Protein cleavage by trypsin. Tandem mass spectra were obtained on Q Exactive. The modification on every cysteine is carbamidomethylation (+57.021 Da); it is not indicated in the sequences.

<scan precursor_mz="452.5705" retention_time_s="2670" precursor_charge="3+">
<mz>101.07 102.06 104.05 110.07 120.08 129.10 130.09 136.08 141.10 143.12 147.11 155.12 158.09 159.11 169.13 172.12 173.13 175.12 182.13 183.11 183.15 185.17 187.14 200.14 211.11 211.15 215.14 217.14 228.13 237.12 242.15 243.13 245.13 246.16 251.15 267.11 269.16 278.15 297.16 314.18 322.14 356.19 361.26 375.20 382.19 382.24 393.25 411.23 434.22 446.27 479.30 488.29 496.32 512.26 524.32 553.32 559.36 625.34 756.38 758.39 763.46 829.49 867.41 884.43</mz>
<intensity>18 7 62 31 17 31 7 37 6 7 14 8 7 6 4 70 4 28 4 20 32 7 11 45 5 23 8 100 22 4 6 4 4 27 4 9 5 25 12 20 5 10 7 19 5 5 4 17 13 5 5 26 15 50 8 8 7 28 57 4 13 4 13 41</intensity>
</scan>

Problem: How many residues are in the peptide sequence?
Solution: Length: 11 residues.

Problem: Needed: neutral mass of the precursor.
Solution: Multiplying (m/z − 1.00728) by 3 gives a neutral mass of 1354.690 Da.

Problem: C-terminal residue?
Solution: Arginine, written R.

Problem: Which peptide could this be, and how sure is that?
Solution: MINLQMIHEAR (almost certain)

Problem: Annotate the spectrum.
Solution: y1 175.12 | y2 246.16 | y3 375.20 | y4 512.26 | y5 625.34 | y6 756.38 | y7 884.43 | b2 245.13 | y1-NH3 158.09 | y7-NH3 867.41 | y7-NH3^2 434.22 | a2 217.14 | internal IN 228.13 | internal LQ 242.15 | internal IH 251.15 | internal HE 267.11 | internal NLQ 356.19 | internal MIH 382.19 | immonium Q 101.07 | immonium E 102.06 | immonium M 104.05 | immonium H 110.07
Looks chimeric with: KANPIVLEPIMK, 3+, precursor 451.61. Ions: y1 147.11 | b2 200.14 | y2 278.15 | b3 314.18 | b4 411.23 | y4 488.29 | b5 524.32 | y7 829.49